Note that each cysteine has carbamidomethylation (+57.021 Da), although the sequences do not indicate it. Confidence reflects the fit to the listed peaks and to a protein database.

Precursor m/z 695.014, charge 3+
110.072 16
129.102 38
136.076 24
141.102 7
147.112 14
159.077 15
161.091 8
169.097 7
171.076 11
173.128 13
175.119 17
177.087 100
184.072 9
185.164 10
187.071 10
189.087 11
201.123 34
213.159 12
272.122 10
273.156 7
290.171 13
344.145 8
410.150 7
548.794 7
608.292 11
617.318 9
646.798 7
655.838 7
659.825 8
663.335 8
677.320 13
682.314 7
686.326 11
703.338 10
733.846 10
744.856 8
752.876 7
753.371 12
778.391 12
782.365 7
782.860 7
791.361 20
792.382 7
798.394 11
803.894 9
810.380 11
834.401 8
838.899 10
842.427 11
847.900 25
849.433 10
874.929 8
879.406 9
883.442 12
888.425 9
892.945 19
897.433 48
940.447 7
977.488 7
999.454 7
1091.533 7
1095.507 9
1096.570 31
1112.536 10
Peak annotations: 177.09 -> y2 +SA, 290.17 -> y3 +I, 189.09 -> b2 +TS, 682.31 -> b7, 810.38 -> b9 +GA, 1095.51 -> b12 +SPT, 733.85 -> b15^2+ +KQD, 791.36 -> b16^2+ +D, 847.90 -> b17^2+ +L, 897.43 -> b18^2+ +V, 159.08 -> y2-H2O, 842.43 -> y8-H2O, 171.08 -> b2-H2O, 272.12 -> b3-H2O, 838.90 -> b17-H2O^2+, 888.43 -> b18-H2O^2+, 161.09 -> a2, 173.13 -> internal IS-CO, 185.16 -> internal LV-CO, 201.12 -> internal IS, 213.16 -> internal LV, 344.15 -> internal DDL, 110.07 -> Imm-H
Possible peptides:
  TSTPTGHGASPTKQDDLVISA [very high, 99%]
Calculated monoisotopic mass: 2082.0229 Da
From protein: Diacylglycerol lipase-alpha (Dagla, Q6WQJ1)
Location: 1023-1043
Taxon: Mus musculus
Neutral mass: 2082.020 Da

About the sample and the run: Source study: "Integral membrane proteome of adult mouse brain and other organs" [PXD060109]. The sample was sourced from Mus musculus. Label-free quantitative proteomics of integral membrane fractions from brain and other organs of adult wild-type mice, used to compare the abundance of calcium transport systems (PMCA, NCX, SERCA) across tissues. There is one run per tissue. Experimental condition: genotype: wild type; material: forebrain; extract: integral membrane fraction (carbonate-extracted); time: adult. The protease here was trypsin.